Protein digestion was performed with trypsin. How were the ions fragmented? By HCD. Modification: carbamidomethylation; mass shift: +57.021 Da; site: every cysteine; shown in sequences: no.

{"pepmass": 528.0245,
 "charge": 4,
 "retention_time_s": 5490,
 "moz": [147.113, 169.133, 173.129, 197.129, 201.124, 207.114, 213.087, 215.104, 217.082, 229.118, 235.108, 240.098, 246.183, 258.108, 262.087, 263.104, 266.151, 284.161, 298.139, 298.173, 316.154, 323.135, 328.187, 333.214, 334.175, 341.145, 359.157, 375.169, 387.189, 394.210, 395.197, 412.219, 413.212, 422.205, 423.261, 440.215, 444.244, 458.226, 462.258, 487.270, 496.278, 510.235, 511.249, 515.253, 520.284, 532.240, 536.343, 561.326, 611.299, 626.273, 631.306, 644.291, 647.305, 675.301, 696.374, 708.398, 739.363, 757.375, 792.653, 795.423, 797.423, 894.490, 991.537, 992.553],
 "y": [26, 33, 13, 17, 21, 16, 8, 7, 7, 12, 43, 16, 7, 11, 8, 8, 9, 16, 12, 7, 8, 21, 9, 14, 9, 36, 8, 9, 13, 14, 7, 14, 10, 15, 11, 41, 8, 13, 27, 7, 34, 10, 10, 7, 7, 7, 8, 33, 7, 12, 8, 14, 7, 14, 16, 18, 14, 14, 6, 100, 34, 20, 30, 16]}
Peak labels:
- y1, 147.113
- y2, 246.183
- y3, 333.214
- y4, 462.258
- y5, 561.326
- y6, 708.398
- y7, 795.423
- y8, 894.490
- y9++, 496.278
- b2, 258.108
- b3, 359.157
- b4, 458.226
- b6, 644.291
- b7, 757.375
- y4-H2O, 444.244
- y9-H2O++, 487.270
- b2-H2O, 240.098
- b3-H2O, 341.145
- b4-H2O, 440.215
- b5-H2O, 511.249
- b7-H2O, 739.363
- internal PV-CO, 169.133
- internal TV-CO, 173.129
- internal PV, 197.129
- internal TV, 201.124
- internal SF-CO, 207.114
- internal VD, 215.104
- internal ES, 217.082
- internal DL, 229.118
- internal SF, 235.108
- internal DF, 263.104
- internal PVS-H2O, 266.151
- internal PVS, 284.161
- internal DLV, 328.187
- internal VSF, 334.175
- internal TVAD, 387.189
ID: EQTVADLVDFPVSFVESVK
Confidence in the match: 99%
Elemental formula: C96H149N21O32
Calculated mass: 2108.0678 Da
Intensity explained: 68%
Bonds covered: 14 of 18
Order not fixed by the main ion series: E1-Q2, A5-D6, V8-F10